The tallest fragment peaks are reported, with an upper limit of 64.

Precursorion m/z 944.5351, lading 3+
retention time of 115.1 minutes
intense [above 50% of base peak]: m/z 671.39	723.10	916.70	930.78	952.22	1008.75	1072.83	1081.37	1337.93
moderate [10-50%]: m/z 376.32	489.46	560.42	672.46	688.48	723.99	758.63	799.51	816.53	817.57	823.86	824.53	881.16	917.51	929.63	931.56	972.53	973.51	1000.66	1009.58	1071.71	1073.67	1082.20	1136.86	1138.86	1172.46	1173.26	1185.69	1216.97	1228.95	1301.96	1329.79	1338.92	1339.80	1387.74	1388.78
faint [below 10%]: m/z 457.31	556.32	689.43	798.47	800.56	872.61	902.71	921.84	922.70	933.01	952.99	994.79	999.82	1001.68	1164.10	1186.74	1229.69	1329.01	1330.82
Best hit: (+229.16)-GLGVDSVDK(+229.16)DAMNAAIQQAIK(+229.16)
Estimated confidence: very strong, 99%
PTMs: a TMT 6/10/11-plex tag on the N-terminus, a TMT 6/10/11-plex tag on K9 and a TMT 6/10/11-plex tag on K21
Molecular formula: C114[13C]12H214N29[15N]3O38S
Precursor error: +0.1 ppm
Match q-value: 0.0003
Observed mass: 2830.583 Da
Stretches of unproven order: G1-L2, S6-D8
Interpreted peaks:
723.10,b10++
1081.37,y16++
930.78,y13++
671.39,b5
1008.75,b16++
916.70,b14++
1072.83,b17++
952.22,b15++
972.53,b8
881.16,b13++
1172.46,b19++
816.53,y5
1136.86,b18++
1228.95,b20++
758.63,b11++
1000.66,y7
973.51,b8 isotope
1387.74,y11
376.32,y1
688.48,y4
929.63,y6
672.46,b5 isotope
1388.78,y11 isotope
560.42,y3
799.51,y5-NH3
1216.97,y19++
817.57,y5 isotope
489.46,y2
823.86,b12++
1329.79,b9
1138.86,y17++
1185.69,y9
1071.71,y8
1001.68,y7 isotope
1330.82,b9 isotope
1186.74,y9 isotope
798.47,y5-H2O
800.56,y5-NH3 isotope
457.31,b3
689.43,y4 isotope
556.32,b4

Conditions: The sample was sourced from Homo sapiens. The sample: fraction: 18. enzyme=trypsin. Run on Orbitrap Fusion Lumos, fragmented with CID. Fragment tolerance: 0.5 m/z.